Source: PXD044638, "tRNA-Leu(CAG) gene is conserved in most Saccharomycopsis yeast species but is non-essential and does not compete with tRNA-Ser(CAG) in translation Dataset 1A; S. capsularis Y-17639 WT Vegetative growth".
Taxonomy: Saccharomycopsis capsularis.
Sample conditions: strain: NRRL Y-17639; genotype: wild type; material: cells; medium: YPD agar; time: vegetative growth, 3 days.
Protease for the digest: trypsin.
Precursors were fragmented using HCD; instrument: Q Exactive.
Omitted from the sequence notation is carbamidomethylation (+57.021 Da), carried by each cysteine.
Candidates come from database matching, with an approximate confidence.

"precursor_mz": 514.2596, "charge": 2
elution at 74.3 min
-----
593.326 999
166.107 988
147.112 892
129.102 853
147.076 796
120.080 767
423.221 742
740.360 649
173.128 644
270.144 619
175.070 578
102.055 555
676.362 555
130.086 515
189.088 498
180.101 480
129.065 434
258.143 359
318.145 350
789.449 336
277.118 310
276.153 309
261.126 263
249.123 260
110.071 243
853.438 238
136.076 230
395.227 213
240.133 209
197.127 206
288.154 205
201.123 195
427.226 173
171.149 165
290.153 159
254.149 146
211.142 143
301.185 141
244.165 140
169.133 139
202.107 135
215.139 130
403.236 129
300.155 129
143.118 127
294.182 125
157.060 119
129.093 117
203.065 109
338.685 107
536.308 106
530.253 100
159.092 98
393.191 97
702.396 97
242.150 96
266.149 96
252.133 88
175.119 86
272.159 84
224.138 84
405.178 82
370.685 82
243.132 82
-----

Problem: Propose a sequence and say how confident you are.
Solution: SSLM(ox)GIFEK, probability 99%

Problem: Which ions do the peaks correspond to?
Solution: y1 (147.112); y2 (276.153); y3 (423.221); y4 (536.308); y5 (593.326); y6 (740.360); y6(2+) (370.685); y7 (853.438); y7(2+) (427.226); b2 (175.070); b3 (288.154); y1-H2O (129.102); y1-NH3 (130.086); y2-H2O (258.143); y6-CH4SO (676.362); y6-CH4SO(2+) (338.685); y7-CH4SO (789.449); y7-CH4SO(2+) (395.227); b2-H2O (157.060); b3-H2O (270.144); a2 (147.076); internal SL-CO (173.128); internal SL (201.123); internal FE-CO (249.123); internal LM(ox) (261.126); internal FE (277.118); internal LM(ox)G (318.145); internal SLM(ox)G (405.178); imm(E) (102.055); imm(F) (120.080)